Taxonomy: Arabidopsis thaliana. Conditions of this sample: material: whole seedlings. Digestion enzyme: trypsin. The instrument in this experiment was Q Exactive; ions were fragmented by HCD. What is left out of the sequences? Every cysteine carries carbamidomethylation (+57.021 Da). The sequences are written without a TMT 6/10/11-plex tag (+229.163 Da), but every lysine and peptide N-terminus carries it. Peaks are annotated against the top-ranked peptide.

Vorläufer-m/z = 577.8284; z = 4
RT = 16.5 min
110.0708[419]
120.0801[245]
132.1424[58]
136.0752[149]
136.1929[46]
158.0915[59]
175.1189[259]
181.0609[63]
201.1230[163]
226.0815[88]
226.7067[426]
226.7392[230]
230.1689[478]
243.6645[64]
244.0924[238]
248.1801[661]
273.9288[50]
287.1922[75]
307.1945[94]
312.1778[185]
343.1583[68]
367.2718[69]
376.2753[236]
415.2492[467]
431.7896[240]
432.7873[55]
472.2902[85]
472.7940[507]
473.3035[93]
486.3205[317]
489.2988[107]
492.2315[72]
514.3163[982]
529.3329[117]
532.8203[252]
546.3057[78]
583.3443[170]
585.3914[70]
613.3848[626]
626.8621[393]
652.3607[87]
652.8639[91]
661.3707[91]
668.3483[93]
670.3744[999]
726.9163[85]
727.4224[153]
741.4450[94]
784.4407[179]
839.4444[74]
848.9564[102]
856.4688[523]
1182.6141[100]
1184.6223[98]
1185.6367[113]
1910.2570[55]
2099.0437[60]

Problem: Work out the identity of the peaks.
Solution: 376.2753 y1 | 367.2718 y2^2 | 431.7896 y3^2 | 489.2988 y4^2 | 532.8203 y5^2 | 583.3443 y6^2 | 626.8621 y7^2 | 670.3744 y8^2 | 726.9163 y9^2 | 784.4407 y10^2 | 287.1922 b1 | 415.2492 b2 | 514.3163 b3 | 613.3848 b4 | 741.4450 b5 | 856.4688 b6 | 661.3707 y8-H2O^2 | 839.4444 b6-NH3 | 486.3205 a3 | 585.3914 a4 | 201.1230 int(IS) | 244.0924 int(QD) | 343.1583 int(VQD) | 230.1689 cleaved tag

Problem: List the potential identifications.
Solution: GQVVQDISSTSDEKK [99%]

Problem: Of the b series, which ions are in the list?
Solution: b1, b2, b3, b4, b5 and b6.